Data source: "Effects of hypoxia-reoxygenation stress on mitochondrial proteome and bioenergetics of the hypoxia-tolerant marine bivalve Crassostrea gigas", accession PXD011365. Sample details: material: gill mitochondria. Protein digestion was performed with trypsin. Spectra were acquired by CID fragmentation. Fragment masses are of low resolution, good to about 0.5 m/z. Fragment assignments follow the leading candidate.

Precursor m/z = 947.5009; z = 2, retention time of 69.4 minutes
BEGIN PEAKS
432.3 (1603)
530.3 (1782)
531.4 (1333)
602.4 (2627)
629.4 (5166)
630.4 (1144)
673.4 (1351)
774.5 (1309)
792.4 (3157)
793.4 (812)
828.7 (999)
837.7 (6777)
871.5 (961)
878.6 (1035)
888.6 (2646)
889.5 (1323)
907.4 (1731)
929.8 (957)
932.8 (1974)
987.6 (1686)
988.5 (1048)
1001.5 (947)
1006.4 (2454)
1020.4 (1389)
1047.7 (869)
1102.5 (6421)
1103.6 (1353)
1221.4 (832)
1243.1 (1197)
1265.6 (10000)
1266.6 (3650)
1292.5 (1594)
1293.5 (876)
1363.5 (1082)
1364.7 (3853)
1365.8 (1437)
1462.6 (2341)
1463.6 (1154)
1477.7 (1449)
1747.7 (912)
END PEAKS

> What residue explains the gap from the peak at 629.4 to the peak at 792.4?
Spacing 163.0 -> tyrosine (Y), residue mass 163.1.

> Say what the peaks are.
- 432.3: y4
- 530.3: b5
- 602.4: y6
- 629.4: b6
- 630.4: b6 isotope
- 673.4: y7
- 774.5: y8 or b7-H2O
- 792.4: b7
- 793.4: b7 isotope
- 837.7: y16²⁺
- 871.5: y9-NH3
- 888.6: y9
- 907.4: b8
- 987.6: y10
- 1006.4: b9
- 1102.5: y11
- 1221.4: b11
- 1265.6: y12
- 1266.6: y12 isotope
- 1292.5: b12
- 1293.5: b12 isotope
- 1363.5: b13
- 1364.7: y13
- 1365.8: y13 isotope
- 1462.6: b14
- 1463.6: b14 isotope
- 1477.7: y14
- 1747.7: b17

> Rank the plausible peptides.
GYPVLVYDVNTAAVDGLK (confidence 99%)

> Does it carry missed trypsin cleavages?
No, none.